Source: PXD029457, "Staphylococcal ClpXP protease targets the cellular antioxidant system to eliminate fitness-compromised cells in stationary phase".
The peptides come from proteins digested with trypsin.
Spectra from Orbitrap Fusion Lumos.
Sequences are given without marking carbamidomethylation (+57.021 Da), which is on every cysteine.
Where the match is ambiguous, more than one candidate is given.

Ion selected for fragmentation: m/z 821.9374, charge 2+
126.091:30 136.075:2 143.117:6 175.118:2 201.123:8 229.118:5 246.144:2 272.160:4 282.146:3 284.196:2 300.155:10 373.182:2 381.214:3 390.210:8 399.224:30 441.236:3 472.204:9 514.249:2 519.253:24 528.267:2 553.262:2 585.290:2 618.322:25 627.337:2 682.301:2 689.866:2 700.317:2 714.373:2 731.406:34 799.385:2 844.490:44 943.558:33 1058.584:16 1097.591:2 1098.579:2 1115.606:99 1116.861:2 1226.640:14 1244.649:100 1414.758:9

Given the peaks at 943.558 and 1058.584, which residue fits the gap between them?
The gap comes to 115.026. The residue that fits is aspartate (D), residue mass 115.027.

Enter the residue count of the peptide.
Length: 14 residues.

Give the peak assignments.
175.118 y1 | 390.210 y3 | 519.253 y4 | 618.322 y5 | 731.406 y6 | 844.490 y7 | 943.558 y8 | 1058.584 y9 | 1115.606 y10 | 1244.649 y11 | 1414.758 y12 | 229.118 b2 | 399.224 b3 | 528.267 b4 | 585.290 b5 | 700.317 b6 | 799.385 b7 | 627.337 b11++ | 373.182 y3-NH3 | 714.373 y6-NH3 | 1097.591 y10-H2O | 1098.579 y10-NH3 | 1226.640 y11-H2O | 381.214 b3-H2O | 682.301 b6-H2O | 201.123 a2 | 272.160 K(ac)E-CO internal | 282.146 K(ac)E-H2O internal | 284.196 LK(ac) internal | 300.155 K(ac)E internal | 472.204 K(ac)EGD internal | 126.091 K(ac)-NH3 immonium | 143.117 K(ac) immonium

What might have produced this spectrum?
DLK(ac)EGDVLLVENTR (confidence 0.90)